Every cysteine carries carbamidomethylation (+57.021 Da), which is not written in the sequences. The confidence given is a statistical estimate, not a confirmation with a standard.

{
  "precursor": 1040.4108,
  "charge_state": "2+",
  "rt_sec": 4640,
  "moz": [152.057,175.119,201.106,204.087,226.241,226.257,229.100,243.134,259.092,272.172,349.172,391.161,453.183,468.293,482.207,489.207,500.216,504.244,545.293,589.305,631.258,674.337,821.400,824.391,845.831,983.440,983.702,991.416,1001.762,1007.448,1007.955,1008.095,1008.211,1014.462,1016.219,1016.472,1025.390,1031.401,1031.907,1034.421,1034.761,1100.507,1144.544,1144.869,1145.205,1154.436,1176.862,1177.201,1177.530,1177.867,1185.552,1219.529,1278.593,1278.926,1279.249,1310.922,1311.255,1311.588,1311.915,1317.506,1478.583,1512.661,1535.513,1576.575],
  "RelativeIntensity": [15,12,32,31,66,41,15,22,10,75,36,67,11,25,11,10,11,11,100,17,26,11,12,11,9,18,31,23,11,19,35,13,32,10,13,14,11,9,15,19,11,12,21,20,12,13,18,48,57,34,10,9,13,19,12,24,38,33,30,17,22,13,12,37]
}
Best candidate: FDQIGDDDS[Phospho]GEFEPVSDK
Probability correct: 90%
Alternatives: none close
Mods: phosphorylation on S9
Elemental formula: C85H123N20O39P
Monoisotopic mass: 2078.7994 Da
Error: +3.7 ppm
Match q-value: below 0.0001
Observed mass: 2078.807 Da
Explained peaks:
- y3, 349.172
- b3, 391.161
- b4, 504.244
- y5, 545.293
- y6, 674.337
- y7, 821.400
- prec-H3PO4²⁺, 991.416
- y9, 1007.448
- prec-H2O²⁺, 1031.401
- prec-NH3²⁺, 1031.907
- y14-H3PO4, 1478.583
- b13, 1535.513
- y14, 1576.575

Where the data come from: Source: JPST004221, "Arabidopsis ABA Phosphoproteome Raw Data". The biological source of the sample is Arabidopsis thaliana. Digestion was done with trypsin. Precursors were fragmented using HCD; instrument: Q Exactive.